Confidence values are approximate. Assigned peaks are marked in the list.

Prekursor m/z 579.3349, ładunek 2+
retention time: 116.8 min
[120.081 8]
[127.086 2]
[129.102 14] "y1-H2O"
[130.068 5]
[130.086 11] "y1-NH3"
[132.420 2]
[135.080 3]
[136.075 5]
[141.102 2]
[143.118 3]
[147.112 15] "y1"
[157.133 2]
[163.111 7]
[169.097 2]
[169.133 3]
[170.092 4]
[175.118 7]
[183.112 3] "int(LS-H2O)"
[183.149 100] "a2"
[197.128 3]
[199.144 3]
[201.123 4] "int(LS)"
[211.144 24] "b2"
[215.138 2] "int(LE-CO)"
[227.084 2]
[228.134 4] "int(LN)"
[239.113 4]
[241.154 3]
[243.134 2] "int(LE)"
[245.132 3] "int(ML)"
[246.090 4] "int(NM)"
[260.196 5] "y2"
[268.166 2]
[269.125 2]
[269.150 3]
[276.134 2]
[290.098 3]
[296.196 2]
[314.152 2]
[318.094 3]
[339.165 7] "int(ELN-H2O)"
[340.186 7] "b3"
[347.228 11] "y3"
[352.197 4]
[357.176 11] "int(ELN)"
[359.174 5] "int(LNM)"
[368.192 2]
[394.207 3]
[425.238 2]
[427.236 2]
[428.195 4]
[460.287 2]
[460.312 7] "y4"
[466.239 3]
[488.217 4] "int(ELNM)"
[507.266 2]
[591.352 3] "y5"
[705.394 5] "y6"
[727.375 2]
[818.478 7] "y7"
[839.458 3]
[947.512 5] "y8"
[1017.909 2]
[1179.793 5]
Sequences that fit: {"(+26)-ALELNMLSLK": "probable, 85%", "another sequence or form": "outside chance, 15%"}
Modifications: an acetaldehyde adduct on the N-terminus
Error: +2.3 ppm
Bonds covered: 8 of 9
Precursor neutral mass: 1156.655 Da
Stretches of unproven order: A1-L2

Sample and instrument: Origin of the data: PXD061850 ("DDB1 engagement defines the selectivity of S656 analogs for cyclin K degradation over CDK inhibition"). Source organism: Homo sapiens. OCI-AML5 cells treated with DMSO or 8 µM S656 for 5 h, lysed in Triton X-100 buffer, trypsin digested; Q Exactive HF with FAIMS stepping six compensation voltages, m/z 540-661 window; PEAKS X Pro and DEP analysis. Conditions of this sample: strain: OCI-AML5; material: cells. Proteolysis: trypsin. Instrument and fragmentation method: Q Exactive HF, HCD.